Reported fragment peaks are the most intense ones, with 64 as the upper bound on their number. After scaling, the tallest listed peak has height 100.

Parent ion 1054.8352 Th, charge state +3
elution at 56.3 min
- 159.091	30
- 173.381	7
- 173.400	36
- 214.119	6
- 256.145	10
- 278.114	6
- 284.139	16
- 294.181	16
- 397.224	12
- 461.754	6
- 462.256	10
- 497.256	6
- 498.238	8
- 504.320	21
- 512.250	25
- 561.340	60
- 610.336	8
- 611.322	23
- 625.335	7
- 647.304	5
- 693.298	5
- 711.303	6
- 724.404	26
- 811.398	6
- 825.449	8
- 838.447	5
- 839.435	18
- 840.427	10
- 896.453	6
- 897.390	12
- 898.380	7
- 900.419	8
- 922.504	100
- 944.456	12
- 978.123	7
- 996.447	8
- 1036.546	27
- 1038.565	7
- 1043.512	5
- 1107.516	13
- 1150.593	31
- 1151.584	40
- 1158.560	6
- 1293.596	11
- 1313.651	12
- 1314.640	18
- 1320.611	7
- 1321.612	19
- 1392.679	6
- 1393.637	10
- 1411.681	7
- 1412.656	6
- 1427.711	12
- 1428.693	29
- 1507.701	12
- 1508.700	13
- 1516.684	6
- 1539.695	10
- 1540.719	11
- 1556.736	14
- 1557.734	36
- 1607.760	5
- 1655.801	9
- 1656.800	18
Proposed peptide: VN(+0.98)PWIDLGFDYWVENYNNPTYGPLFK - 50%
Measured neutral mass: 3161.484 Da
Marked peaks: 294.181 (y2), 504.320 (y4), 561.340 (y5), 724.404 (y6), 825.449 (y7), 922.504 (y8), 461.754 (y8(2+)), 1036.546 (y9), 1150.593 (y10), 1313.651 (y11), 1427.711 (y12), 1556.736 (y13), 1655.801 (y14), 498.238 (b4), 611.322 (b5), 839.435 (b7), 896.453 (b8), 1043.512 (b9), 1158.560 (b10), 1321.612 (b11), 1507.701 (b12), 1539.695 (y13-NH3), 256.145 (PW-CO internal), 278.114 (NY internal), 284.139 (PW internal), 397.224 (PWI internal), 512.250 (N(+0.98)PWI internal), 625.335 (PWIDL internal), 159.091 (imm(W)), 1508.700 (b12+i)

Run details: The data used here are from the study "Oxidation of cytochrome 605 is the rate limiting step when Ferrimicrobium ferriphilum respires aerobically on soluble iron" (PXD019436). The sample analysed here came from Ferrimicrobium acidiphilum DSM 19497. Sample details: run type: fraction series; strain: DSM 19497; material: cells; fraction: basic reverse phase fraction 04. Digested with trypsin. The fragmentation method was HCD, and the measurements were made on Orbitrap Fusion.